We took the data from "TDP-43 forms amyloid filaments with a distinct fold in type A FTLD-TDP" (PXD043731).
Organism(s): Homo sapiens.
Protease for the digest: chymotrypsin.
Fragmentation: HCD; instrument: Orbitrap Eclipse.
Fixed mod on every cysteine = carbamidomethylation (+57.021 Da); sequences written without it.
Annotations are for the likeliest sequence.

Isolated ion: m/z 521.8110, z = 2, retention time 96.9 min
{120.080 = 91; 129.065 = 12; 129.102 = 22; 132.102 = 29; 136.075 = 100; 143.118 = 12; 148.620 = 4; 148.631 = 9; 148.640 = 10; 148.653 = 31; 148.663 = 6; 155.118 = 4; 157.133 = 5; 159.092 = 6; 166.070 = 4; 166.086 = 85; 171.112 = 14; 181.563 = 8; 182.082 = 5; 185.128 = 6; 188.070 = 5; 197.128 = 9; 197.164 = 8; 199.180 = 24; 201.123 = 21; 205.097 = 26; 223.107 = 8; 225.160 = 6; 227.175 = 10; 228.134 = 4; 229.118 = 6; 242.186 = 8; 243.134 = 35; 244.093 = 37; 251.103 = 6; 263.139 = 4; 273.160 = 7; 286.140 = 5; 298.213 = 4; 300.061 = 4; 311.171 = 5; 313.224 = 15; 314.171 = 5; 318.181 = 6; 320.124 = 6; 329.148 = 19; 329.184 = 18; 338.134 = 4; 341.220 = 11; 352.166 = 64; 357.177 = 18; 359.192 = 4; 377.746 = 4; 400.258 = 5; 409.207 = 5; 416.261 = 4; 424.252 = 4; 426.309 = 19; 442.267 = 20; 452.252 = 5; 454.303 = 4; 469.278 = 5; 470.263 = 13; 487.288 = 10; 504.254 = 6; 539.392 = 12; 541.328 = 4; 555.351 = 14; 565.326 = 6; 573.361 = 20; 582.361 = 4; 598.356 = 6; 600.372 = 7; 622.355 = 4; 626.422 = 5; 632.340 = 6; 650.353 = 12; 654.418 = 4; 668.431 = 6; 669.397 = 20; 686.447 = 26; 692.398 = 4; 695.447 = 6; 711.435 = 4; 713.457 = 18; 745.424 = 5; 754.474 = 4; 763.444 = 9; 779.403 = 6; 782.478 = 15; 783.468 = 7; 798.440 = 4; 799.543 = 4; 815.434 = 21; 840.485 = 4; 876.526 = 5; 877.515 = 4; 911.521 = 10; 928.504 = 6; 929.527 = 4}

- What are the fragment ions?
  * 244.093 = b3
* 243.134 = y2-H2O
* 132.102 = y1
* 686.447 = y6
* 669.397 = b7
* 442.267 = a5
* 573.361 = y5
* 426.309 = int IIKA
* 357.177 = b4
* 329.184 = a4
* 782.478 = b8
* 313.224 = int IKA
* 555.351 = y5-H2O
* 470.263 = b5
* 129.065 = b2
* 911.521 = b9
* 668.431 = y6-H2O
* 598.356 = b6
* 452.252 = b5-H2O
* 286.140 = int GDI
* 314.171 = int ALE

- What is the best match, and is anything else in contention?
  1) AGDIIKALEL | 99%

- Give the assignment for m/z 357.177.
  That's b4 at m/z 357.177, in other words the first 4 residues (AGDI), charge 1+.

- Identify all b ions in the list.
  b2, b3, b4, b5, b6, b7, b8 and b9.